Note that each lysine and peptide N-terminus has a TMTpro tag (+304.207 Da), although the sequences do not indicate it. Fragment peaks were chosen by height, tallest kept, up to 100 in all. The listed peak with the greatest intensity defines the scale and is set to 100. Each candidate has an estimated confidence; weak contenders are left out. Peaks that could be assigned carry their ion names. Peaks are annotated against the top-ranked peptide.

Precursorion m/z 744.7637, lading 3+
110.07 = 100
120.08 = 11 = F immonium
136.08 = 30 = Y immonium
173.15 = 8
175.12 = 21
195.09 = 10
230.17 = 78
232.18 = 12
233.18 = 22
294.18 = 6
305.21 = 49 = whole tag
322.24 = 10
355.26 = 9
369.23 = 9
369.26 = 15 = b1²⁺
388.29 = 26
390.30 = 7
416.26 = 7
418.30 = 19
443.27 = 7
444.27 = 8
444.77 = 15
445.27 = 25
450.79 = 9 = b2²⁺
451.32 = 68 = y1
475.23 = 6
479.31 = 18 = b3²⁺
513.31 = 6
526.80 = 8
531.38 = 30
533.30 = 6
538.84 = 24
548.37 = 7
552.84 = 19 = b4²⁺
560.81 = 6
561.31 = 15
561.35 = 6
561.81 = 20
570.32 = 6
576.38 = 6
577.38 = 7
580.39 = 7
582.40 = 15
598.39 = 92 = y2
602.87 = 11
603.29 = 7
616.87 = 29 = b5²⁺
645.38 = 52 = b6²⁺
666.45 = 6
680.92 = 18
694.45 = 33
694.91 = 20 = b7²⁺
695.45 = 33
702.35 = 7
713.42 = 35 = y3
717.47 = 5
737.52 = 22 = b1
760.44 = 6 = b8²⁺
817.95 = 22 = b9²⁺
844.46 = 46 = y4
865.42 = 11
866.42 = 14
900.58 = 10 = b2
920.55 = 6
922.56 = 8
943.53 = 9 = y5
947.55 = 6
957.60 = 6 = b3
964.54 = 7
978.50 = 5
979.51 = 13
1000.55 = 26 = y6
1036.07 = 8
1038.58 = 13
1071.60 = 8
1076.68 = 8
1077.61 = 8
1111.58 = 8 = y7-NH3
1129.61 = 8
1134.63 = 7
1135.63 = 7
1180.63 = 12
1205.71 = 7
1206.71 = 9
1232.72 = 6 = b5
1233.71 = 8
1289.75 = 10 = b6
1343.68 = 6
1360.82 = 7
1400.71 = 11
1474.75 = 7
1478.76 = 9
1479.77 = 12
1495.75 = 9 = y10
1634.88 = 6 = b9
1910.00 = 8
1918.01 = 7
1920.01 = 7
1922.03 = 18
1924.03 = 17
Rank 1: KYGFQGVMDFK
Estimated confidence: 99%
Theoretical neutral mass: 2231.2594 Da | Explained intensity: 39% | Backbone bonds with an ion: 10 of 10 | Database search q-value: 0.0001 | Source protein: Phytanoyl-CoA dioxygenase, peroxisomal (Phyh, O35386) | Protein positions: 311-321 | Precursor neutral mass: 2231.269 Da

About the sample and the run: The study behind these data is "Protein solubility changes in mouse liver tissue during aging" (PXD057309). Sample species: Mus musculus. Sample details: run type: fraction series; material: liver; fraction: 15. The protease here was trypsin. Acquisition: HCD on Orbitrap Exploris 480.